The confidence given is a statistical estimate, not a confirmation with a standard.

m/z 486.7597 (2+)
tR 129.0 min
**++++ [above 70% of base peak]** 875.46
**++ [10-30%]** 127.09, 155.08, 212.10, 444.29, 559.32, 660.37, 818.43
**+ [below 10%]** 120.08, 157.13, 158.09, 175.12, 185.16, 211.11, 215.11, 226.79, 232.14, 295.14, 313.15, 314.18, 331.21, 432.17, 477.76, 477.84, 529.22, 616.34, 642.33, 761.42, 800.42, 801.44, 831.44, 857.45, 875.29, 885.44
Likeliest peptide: PGGTTDIVGR
Conf.: confident, 99%
Modified residues: none; Error: +1.3 ppm; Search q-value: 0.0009; Taxon: Cupriavidus metallidurans; Observed mass: 971.505 Da; Cleavage: one end was not made by the enzyme; Order taken from the database: none
Ions assigned: 875.46 y9, 818.43 y8, 155.08 b2, 444.29 y4, 660.37 y6, 212.10 b3, 127.09 a2, 559.32 y5, 232.14 y2, 857.45 y9-H2O, 175.12 y1, 331.21 y3, 529.22 b6, 313.15 b4, 295.14 b4-H2O, 215.11 y2-NH3, 158.09 y1-NH3, 314.18 y3-NH3

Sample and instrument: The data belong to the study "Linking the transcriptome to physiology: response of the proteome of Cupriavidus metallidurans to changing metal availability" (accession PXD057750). Sample origin: Cupriavidus metallidurans CH34. Sample details: medium: Tris-buffered mineral salt medium with sodium gluconate. Proteolysis: trypsin. Tandem mass spectra were obtained on Orbitrap Exploris 480 by means of HCD fragmentation.